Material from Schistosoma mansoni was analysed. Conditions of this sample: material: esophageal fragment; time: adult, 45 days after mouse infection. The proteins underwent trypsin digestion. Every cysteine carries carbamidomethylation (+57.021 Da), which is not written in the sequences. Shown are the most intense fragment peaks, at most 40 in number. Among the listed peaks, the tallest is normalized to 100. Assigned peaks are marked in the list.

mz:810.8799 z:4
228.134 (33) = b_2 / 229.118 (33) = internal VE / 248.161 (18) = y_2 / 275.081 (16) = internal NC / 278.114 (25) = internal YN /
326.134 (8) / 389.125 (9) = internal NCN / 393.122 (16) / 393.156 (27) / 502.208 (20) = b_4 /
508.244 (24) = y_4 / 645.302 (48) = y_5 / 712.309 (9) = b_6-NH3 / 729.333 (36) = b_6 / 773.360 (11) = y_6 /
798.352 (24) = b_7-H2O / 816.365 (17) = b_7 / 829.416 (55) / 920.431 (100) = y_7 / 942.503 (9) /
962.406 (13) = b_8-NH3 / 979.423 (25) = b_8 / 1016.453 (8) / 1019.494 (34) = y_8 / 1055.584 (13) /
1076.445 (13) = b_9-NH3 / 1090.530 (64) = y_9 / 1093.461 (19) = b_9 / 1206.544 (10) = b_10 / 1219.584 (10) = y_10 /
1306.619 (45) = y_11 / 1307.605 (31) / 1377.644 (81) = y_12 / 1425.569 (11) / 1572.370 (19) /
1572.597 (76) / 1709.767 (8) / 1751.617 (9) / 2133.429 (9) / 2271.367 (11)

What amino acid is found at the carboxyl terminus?
K = lysine.

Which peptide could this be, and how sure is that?
NINCNLSYNLVEVDSQASEAVFQHMETK
Confidence in the match: near certain